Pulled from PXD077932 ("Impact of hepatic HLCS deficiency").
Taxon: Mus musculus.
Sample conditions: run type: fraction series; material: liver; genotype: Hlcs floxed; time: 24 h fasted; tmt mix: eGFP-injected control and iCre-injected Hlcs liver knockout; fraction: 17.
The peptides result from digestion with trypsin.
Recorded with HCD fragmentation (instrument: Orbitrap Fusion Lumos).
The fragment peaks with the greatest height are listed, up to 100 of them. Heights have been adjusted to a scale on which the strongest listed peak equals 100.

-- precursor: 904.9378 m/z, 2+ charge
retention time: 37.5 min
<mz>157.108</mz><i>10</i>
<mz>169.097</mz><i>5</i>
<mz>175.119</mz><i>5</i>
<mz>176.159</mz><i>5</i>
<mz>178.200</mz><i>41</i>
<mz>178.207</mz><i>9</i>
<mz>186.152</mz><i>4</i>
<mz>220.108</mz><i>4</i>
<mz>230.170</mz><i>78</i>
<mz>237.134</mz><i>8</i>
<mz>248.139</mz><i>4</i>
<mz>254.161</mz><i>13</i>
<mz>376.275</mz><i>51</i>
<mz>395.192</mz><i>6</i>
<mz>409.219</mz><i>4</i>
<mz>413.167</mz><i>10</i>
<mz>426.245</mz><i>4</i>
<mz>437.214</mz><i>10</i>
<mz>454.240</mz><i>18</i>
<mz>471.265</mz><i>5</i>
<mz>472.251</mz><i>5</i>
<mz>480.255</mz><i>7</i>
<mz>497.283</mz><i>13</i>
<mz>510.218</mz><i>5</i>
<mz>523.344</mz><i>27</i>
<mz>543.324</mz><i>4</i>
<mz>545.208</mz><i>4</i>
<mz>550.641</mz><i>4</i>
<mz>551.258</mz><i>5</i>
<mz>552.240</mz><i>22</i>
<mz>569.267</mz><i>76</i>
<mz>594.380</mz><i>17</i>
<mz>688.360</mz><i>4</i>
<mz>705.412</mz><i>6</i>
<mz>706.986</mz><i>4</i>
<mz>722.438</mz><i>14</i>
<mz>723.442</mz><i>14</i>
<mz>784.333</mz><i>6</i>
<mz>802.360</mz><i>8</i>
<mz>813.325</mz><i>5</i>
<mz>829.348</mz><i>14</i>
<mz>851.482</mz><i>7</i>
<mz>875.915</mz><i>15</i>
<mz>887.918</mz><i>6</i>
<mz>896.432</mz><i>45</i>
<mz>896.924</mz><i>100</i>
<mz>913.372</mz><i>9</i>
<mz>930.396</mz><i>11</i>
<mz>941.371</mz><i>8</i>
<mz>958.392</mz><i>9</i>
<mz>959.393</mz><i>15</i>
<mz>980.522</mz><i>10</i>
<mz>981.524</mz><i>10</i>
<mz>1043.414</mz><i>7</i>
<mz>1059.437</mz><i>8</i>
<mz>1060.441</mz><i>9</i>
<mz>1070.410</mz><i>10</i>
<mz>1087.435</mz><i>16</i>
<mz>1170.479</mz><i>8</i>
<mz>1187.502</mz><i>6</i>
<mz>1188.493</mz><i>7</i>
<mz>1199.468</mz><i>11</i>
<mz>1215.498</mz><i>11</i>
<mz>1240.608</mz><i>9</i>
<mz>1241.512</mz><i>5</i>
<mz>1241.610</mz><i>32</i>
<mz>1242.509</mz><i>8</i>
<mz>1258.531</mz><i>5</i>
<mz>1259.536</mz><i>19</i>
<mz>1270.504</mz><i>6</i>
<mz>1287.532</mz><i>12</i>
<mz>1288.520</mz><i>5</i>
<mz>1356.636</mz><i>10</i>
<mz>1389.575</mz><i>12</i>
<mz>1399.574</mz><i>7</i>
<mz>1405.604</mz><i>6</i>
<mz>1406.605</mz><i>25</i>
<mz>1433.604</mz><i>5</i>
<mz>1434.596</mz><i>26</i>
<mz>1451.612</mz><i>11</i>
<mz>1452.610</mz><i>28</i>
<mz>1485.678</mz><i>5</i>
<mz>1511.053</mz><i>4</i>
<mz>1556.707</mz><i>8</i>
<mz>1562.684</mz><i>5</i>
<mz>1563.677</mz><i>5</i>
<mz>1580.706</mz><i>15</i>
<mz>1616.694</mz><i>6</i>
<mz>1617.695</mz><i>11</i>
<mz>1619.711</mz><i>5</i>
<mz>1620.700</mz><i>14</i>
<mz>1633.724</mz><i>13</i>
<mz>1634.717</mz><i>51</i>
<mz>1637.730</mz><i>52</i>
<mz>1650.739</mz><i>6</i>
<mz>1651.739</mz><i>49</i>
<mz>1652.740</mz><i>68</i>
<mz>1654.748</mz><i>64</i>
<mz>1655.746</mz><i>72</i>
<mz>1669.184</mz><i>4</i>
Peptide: RPAEDMEEEQAFK[+229.1629]
Probability correct: 99%
PTMs: a TMT 6/10/11-plex tag on K13
Elemental formula: C74[13C]4H122N19[15N]O27S
Intensity explained: 35%
Bond coverage: 9 of 12
Observed mass: 1807.861 Da
Residues whose order the peaks leave open: R1-P2, A3-E4, M6-E7
Identified fragments:
376.275  y1+
523.344  y2+
594.380  y3+
722.438  y4+
851.482  y5+
980.522  y6+
1240.608  y8+
254.161  b2+
454.240  b4+
569.267  b5+
829.348  b7+
958.392  b8+
1087.435  b9+
1215.498  b10+
1433.604  b12+
705.412  y4-NH3+
237.134  b2-NH3+
437.214  b4-NH3+
551.258  b5-H2O+
552.240  b5-NH3+
941.371  b8-NH3+
1070.410  b9-NH3+
426.245  a4+
930.396  a8+
1059.437  a9+
1187.502  a10+
1405.604  a12+
896.432  parent-NH3++
413.167  internal PAED
230.170  intact tag
981.524  y6+ M+1
1060.441  a9+ M+1